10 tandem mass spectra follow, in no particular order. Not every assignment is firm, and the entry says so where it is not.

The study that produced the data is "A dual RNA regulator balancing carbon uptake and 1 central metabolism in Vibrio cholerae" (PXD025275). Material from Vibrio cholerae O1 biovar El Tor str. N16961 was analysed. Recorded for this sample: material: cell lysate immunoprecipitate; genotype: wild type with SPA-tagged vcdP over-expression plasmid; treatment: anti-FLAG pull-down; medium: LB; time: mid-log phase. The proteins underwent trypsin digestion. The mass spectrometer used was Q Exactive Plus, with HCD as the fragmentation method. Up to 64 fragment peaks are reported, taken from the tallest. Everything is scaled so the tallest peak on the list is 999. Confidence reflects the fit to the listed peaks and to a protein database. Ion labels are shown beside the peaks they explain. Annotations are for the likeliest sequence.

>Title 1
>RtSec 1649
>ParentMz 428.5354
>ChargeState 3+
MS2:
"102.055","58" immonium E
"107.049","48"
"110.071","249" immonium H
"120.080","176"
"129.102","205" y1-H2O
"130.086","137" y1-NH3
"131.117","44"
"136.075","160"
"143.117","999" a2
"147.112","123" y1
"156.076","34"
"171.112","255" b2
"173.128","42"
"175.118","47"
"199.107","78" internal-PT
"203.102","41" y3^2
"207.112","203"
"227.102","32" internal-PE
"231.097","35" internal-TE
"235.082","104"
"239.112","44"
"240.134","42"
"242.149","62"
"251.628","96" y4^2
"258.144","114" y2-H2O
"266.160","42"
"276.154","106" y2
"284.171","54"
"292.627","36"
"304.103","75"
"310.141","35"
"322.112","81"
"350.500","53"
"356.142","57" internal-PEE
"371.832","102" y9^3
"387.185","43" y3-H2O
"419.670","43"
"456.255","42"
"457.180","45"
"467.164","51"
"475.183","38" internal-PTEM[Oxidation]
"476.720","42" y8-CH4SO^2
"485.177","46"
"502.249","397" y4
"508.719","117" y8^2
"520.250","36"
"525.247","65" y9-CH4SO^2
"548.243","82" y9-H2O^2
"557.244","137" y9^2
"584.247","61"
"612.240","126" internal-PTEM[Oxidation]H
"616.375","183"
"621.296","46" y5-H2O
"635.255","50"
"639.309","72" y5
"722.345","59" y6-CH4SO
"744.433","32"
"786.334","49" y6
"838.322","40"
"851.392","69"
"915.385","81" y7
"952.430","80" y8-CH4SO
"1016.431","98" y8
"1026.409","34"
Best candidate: GIPTEM[Oxidation]HPEEK
Est. probability: 99%
PTMs: oxidation on M6
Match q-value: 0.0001
Species: Vibrio cholerae
Order not fixed by the main ion series: G1-I2

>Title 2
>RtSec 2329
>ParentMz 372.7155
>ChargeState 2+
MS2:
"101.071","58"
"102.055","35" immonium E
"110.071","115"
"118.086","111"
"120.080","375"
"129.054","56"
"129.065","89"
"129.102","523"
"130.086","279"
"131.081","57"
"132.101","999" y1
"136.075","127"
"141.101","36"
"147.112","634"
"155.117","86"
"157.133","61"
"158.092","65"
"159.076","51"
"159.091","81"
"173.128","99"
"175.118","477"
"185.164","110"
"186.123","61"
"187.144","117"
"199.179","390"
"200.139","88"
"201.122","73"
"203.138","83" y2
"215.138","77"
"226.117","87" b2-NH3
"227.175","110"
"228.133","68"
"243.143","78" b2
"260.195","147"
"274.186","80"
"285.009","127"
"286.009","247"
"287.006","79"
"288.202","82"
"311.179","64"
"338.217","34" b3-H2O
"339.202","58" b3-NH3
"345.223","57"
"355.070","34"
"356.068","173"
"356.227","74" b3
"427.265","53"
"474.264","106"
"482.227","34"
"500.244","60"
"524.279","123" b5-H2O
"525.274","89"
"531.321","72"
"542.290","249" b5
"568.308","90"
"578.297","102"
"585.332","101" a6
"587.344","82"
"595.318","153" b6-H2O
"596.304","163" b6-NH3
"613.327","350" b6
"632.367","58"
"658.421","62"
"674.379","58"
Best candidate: KNLEGAL
Est. probability: 90%
PTMs: none
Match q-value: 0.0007
Species: Vibrio cholerae
Order not fixed by the main ion series: K1-N2, E4-G5

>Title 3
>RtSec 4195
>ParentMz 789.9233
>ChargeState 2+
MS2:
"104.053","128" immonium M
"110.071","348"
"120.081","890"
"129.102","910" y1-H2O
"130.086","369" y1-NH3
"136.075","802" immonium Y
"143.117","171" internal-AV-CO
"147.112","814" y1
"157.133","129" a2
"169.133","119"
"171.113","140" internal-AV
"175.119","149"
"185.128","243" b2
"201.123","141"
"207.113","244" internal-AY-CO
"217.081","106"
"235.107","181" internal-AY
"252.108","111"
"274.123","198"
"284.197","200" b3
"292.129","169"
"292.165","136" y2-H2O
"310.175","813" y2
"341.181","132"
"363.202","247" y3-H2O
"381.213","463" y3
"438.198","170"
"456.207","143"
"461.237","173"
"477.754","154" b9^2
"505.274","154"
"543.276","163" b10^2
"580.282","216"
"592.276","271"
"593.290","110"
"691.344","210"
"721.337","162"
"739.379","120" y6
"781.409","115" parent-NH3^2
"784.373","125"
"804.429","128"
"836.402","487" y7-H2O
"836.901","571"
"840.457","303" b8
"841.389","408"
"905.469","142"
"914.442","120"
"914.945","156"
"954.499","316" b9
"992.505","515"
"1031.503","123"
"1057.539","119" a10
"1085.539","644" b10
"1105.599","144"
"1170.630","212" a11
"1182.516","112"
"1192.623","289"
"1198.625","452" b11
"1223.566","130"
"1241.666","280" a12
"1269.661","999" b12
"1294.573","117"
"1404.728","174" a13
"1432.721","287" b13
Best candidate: IAVADRVDNMLAYK
Est. probability: 70%
Other possibilities: LAVADRVDNMLAYK (30%)

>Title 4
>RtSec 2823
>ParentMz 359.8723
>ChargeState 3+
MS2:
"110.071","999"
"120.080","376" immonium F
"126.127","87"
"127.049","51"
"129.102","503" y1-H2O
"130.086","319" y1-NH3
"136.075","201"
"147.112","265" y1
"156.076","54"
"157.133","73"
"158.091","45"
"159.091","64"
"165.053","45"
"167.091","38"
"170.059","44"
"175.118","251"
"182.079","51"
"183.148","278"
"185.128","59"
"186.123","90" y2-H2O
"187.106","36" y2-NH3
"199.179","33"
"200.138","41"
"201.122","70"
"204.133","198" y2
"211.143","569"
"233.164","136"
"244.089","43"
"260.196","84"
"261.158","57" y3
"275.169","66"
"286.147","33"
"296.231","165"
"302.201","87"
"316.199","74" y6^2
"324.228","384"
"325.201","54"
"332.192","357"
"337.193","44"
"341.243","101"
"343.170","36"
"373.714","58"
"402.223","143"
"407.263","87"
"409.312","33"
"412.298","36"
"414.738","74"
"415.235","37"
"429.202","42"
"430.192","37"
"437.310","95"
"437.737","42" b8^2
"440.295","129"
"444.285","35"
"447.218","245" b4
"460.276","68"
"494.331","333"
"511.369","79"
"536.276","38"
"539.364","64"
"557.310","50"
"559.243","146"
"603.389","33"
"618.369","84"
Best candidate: TFPTLRTGGK
Est. probability: 90%
PTMs: none
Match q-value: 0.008
Order not fixed by the main ion series: T1-T4, L5-T7

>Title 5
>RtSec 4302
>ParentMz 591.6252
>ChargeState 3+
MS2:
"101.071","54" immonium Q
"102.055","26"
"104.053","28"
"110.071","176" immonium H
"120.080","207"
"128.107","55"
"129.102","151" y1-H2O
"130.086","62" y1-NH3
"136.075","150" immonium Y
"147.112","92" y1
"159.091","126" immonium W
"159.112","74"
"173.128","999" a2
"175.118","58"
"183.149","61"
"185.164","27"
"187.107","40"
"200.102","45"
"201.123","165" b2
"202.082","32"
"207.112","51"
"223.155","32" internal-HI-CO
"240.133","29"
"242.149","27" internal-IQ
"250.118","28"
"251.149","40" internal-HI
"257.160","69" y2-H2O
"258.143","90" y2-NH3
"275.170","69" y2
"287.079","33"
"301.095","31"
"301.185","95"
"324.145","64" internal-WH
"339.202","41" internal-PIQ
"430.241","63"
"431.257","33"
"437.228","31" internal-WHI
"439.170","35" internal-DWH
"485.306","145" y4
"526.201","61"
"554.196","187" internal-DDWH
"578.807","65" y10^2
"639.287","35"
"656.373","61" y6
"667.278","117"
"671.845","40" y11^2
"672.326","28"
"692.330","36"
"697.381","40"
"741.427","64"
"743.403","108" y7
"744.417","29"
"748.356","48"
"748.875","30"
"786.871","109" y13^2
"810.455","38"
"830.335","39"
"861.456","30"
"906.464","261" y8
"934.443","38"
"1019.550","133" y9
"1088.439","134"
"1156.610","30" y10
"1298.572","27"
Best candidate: SLDDWHIYSGNPIQK
Est. probability: 99%
PTMs: none
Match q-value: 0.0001
Species: Vibrio cholerae
Order not fixed by the main ion series: S1-L2, G10-N11, P12-I13

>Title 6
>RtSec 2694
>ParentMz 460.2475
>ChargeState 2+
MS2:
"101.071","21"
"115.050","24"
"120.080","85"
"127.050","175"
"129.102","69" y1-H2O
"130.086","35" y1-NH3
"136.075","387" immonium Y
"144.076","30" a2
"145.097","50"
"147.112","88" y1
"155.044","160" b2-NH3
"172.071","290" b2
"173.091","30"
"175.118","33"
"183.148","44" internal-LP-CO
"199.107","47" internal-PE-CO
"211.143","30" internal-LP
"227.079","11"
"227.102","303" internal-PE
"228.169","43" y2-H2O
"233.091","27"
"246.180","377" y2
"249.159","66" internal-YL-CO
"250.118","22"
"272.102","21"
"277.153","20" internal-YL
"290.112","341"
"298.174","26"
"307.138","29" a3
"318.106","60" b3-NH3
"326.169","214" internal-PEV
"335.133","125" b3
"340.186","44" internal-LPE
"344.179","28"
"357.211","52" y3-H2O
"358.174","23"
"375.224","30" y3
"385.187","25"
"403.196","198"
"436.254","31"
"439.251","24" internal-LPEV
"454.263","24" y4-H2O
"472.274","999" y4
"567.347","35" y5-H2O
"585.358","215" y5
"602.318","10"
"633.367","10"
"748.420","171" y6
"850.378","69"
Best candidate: GNYLPEVK
Est. probability: 99%
PTMs: none
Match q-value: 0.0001
Species: Vibrio cholerae
Order not fixed by the main ion series: G1-N2

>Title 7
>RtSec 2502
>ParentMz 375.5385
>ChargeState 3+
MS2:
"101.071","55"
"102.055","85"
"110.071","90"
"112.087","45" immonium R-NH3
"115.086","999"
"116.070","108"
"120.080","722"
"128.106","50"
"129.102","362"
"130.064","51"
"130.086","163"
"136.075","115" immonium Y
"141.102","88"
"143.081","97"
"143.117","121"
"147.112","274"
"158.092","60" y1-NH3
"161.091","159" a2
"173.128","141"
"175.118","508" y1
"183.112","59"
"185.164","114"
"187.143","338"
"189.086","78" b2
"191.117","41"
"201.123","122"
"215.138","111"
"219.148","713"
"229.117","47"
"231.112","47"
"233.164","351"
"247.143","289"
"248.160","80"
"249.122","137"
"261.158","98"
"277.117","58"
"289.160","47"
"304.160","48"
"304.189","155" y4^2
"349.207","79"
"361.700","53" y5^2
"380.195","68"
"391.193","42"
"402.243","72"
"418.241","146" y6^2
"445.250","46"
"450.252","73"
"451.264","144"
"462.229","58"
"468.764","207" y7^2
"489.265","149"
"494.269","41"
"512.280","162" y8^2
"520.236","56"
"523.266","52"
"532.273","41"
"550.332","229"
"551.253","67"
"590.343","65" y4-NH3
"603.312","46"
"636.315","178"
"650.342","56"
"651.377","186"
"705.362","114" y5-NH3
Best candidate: TSTLDYIRR
Est. probability: 99%
PTMs: none
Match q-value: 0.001
Species: Vibrio cholerae
Order not fixed by the main ion series: Y6-R8

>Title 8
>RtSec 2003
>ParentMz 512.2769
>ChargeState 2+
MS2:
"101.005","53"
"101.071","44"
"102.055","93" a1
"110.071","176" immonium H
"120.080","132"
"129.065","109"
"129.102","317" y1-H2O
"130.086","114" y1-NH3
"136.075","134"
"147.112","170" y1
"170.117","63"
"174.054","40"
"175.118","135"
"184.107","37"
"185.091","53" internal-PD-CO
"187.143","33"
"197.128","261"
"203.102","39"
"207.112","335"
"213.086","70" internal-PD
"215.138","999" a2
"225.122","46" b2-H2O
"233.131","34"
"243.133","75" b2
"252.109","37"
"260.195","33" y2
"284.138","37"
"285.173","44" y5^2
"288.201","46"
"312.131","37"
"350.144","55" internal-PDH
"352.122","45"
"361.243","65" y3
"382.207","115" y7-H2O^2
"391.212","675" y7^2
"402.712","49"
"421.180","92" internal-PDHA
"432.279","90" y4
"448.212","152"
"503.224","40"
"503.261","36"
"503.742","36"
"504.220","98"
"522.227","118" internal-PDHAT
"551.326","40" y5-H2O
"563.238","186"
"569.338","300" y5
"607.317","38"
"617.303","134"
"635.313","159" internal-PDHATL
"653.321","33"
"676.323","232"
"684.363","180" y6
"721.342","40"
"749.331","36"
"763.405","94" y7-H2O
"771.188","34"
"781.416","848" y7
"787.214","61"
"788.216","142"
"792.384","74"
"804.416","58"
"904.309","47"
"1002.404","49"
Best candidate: EIPDHATLK
Est. probability: 99%
PTMs: none
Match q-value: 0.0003
Species: Vibrio cholerae
Order not fixed by the main ion series: E1-I2

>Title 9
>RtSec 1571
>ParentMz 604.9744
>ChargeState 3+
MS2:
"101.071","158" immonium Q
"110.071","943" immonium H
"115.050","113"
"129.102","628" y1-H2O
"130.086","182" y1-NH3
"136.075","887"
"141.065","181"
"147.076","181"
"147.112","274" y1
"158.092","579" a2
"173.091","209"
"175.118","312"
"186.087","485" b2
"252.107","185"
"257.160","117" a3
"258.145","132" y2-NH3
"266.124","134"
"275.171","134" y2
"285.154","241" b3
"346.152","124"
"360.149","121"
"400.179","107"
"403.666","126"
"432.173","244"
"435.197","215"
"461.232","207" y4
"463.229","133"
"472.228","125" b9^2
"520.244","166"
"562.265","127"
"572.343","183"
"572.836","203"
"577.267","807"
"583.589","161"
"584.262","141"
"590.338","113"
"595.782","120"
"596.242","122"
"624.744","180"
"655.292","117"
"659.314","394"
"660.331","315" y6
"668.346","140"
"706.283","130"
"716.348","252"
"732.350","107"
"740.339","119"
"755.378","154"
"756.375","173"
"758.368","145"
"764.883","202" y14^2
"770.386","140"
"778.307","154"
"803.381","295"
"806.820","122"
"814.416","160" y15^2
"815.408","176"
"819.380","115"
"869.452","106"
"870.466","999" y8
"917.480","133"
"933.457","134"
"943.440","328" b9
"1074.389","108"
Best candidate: NAVAAHNHQPLAQGEQK
Est. probability: 90%
PTMs: none
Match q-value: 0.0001
Species: Vibrio cholerae
Order not fixed by the main ion series: N1-A2, A4-Q9, P10-L11, A12-Q13, G14-E15

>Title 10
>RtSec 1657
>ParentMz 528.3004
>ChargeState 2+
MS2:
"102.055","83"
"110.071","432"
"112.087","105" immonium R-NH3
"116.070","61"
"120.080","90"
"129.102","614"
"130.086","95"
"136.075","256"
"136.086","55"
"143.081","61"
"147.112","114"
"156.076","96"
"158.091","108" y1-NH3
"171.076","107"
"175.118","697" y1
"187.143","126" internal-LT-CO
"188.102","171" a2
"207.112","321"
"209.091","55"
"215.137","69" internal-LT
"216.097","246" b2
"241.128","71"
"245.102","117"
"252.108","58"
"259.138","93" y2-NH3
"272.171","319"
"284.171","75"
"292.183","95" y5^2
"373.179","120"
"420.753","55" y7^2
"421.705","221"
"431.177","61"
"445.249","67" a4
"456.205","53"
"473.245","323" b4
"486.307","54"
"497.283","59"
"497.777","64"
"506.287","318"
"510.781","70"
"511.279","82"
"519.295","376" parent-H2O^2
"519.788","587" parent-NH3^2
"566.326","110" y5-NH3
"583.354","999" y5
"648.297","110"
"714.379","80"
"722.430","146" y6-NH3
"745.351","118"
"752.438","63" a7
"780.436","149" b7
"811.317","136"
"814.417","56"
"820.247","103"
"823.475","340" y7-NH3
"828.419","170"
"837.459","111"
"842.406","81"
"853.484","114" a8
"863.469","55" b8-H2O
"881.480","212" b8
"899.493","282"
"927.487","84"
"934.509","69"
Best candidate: NTTRPPLTR
Est. probability: 98%
PTMs: none
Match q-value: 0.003
Species: Vibrio cholerae
Order not fixed by the main ion series: N1-T2, T3-R4, P5-L7